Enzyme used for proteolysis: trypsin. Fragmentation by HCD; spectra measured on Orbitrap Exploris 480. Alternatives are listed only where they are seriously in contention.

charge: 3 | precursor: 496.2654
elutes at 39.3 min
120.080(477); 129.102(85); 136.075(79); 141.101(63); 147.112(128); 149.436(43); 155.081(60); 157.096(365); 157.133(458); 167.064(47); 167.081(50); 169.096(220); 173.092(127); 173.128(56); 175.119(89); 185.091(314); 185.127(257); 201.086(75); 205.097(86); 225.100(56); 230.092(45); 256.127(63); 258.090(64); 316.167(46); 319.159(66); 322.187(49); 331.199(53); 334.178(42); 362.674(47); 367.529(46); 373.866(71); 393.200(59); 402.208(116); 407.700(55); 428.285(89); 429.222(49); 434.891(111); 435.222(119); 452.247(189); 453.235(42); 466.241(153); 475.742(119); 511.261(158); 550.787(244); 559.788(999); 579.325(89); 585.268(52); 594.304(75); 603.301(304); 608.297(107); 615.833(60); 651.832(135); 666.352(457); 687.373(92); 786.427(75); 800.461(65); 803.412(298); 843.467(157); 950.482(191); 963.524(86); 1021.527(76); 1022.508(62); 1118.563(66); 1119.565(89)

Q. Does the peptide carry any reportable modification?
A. No.

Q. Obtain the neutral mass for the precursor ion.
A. Using (m/z − 1.00728) × 3, the mass is 1485.774 Da.

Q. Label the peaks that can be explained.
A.
y1 +R 175.119
y2 +F 322.187
y4 +GS 466.241
y5 +L 579.325
y6 +S 666.352
y7 +H 803.412
y7 2+ 402.208
y8 +F 950.482
y8 2+ 475.742
y9 2+ +A 511.261
y10 +P 1118.563
y10 2+ 559.788
y11 2+ +S 603.301
y12 2+ +P 651.832
y12 3+ 434.891
b2 +LA 185.127
b10 1021.527
y7-H2O 2+ 393.200
y10-H2O 2+ 550.787
y11-H2O 2+ 594.304
a2 157.133
int(AP-CO) 141.101
int(PS-CO) 157.096
int(PS-H2O) 167.081
int(AP) 169.096
int(PS) 185.091
int(APS) 256.127
immonium F 120.080
y12 3+ isotope 435.222
y10 isotope 1119.565

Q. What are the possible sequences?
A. LAPSPAFHSLGSFR
Estimated confidence: very strong
Not ruled out: nothing close